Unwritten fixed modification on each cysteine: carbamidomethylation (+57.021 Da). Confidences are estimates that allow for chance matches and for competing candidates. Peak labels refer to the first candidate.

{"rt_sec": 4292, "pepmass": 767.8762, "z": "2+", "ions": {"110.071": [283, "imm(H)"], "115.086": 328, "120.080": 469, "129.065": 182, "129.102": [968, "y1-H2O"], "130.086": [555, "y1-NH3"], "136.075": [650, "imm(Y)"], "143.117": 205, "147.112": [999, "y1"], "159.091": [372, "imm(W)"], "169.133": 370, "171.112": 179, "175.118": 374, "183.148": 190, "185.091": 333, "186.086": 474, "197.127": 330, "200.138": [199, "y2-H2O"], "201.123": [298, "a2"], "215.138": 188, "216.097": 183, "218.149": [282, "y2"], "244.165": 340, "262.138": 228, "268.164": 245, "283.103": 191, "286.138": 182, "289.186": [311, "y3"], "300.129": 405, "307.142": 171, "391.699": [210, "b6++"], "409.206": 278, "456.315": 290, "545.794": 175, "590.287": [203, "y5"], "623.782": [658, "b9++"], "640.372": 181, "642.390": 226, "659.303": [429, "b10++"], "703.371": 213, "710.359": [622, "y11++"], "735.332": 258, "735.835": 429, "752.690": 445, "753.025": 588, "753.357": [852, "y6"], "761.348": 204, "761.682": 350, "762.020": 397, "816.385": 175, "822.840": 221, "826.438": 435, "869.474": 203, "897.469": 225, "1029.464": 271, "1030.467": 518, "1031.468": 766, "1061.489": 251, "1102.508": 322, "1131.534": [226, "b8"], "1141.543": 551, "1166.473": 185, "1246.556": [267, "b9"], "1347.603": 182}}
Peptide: DIRPYHYWDAAK (98%)
PTMs: none; Formula: C72H99N19O19; Precursor mass error: +0.9 ppm; Matched intensity: 38%; Bond coverage: 7 of 11; Protein's organism: Sparus aurata

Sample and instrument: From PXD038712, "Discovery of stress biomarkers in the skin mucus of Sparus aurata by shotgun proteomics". Species of origin: Sparus aurata. Proteins were digested with trypsin. For these measurements the instrument was Q Exactive.